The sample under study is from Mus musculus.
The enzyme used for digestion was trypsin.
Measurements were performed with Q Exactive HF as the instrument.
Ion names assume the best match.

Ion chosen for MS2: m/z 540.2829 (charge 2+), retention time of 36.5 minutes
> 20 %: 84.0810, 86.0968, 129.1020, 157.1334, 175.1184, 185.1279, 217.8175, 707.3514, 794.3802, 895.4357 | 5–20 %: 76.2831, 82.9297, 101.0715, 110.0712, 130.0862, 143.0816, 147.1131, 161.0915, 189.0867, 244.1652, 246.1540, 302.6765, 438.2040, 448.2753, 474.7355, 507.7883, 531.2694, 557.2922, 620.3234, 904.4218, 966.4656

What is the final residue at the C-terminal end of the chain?
Lysine (K).

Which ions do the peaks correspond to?
immonium K-NH3: 84.0810
immonium L/I: 86.0968
y(1)-H2O: 129.1020
y(1)-NH3: 130.0862
y(1): 147.1131
a(2): 157.1334
internal-TS-CO: 161.0915
b(2): 185.1279
internal-TS: 189.0867
y(4): 448.2753
y(10)-H2O++: 474.7355
precursor-H2O++: 531.2694
y(6): 620.3234
y(7): 707.3514
y(8): 794.3802
y(9): 895.4357
y(10): 966.4656

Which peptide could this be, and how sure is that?
LATSSGDSTIK
P(correct): 0.99

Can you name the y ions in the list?
y1, y4, y6, y7, y8, y9 and y10.